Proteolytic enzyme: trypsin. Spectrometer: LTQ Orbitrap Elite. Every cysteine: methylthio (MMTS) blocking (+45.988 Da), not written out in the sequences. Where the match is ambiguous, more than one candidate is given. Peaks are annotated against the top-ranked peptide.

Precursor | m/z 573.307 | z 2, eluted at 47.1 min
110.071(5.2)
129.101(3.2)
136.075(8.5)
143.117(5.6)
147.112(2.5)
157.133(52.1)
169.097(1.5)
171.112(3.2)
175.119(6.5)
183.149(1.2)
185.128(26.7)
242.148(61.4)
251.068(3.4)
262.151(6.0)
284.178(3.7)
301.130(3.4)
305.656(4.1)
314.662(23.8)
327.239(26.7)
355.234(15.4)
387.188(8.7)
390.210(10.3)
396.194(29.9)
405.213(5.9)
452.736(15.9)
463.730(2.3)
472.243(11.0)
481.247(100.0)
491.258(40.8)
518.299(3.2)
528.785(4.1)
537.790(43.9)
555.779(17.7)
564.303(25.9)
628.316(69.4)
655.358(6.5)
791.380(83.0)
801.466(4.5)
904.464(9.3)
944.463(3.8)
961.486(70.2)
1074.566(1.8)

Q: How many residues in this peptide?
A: The peptide is 10 residues long.

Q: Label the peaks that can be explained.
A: y1 = 175.12; y2 = 262.15; y3 = 390.21; y4 = 491.26; y5 = 628.32; y5++ = 314.66; y6 = 791.38; y6++ = 396.19; y7 = 904.46; y7++ = 452.74; y8 = 961.49; y8++ = 481.25; y9 = 1074.57; y9++ = 537.79; b2 = 185.13; b3 = 242.15; b4 = 355.23; b5 = 518.30; b6 = 655.36; y5-H2O++ = 305.66; y6-H2O++ = 387.19; y8-NH3 = 944.46; y8-H2O++ = 472.24; y9-H2O++ = 528.79; a2 = 157.13; a4 = 327.24; prec-H2O++ = 564.30; int. LG-CO = 143.12; int. LG = 171.11; int. YH = 301.13; imm H = 110.07; imm Y = 136.08

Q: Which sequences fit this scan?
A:
- ALGLYHTQSR [0.99]